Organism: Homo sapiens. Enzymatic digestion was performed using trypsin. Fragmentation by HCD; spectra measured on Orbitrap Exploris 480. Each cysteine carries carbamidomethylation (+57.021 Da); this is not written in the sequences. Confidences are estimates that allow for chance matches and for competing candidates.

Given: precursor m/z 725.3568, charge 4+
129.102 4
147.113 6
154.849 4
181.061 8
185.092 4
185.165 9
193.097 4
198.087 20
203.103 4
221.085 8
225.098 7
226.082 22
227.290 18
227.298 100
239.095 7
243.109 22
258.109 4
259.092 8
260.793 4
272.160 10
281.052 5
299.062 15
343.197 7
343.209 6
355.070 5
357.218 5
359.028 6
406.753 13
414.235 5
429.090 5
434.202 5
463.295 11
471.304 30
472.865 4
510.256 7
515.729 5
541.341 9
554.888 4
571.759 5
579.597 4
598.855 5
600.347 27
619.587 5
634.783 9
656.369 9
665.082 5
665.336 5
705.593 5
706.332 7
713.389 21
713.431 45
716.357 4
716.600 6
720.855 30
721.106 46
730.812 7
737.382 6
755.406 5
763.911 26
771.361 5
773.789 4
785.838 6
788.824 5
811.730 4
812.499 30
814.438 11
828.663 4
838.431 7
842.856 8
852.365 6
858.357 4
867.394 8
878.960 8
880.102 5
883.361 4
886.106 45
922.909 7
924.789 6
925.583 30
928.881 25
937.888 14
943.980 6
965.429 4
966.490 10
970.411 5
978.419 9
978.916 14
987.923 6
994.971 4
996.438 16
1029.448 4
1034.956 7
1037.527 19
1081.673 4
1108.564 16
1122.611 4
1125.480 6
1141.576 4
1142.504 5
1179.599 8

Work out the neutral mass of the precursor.
Mass (neutral) 2897.398 Da, computed as (m/z − 1.00728) × 4.

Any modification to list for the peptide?
Yes, the peptide carries deamidation on N16.

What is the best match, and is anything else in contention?
1. QNPSTREAEEETTNDN(+0.98)GVLVLEPARK, probability 0.98

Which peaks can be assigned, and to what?
y(1)-H2O 129.102, y(1) 147.113, int. PS 185.092, int. TT 203.103, b(2)-H2O 225.098, b(2)-NH3 226.082, b(2) 243.109, int. EE 259.092, y(6) 2+ 357.218, y(7) 2+ 406.753, b(8)-NH3 2+ 434.202, y(8) 2+ 463.295, y(4) 471.304, y(10) 2+ 541.341, b(10) 2+ 571.759, y(11) 2+ 598.855, y(5) 600.347, y(12) 2+ 656.369, y(13) 2+ 713.389, y(6) 713.431, precursor-H2O 4+ 720.855, precursor-NH3 4+ 721.106, y(14)-NH3 2+ 755.406, y(14) 2+ 763.911, b(14)-NH3 2+ 785.838, y(7) 812.499, y(15) 2+ 814.438, b(15)-H2O 2+ 842.856, b(8)-NH3 867.394, y(16) 2+ 878.960, y(24) 3+ 886.106, y(8) 925.583, b(17)-H2O 2+ 928.881, b(17) 2+ 937.888, b(18)-H2O 2+ 978.419, b(18)-NH3 2+ 978.916, b(9)-NH3 996.438, b(19)-H2O 2+ 1034.956, y(10) 1081.673, b(10)-NH3 1125.480, b(10) 1142.504

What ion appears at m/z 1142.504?
m/z 1142.504 is b(10): the first 10 residues (QNPSTREAEE), charge 1+.

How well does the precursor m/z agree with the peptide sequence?
The m/z should be 725.3573 in theory, so the error is -0.8 ppm.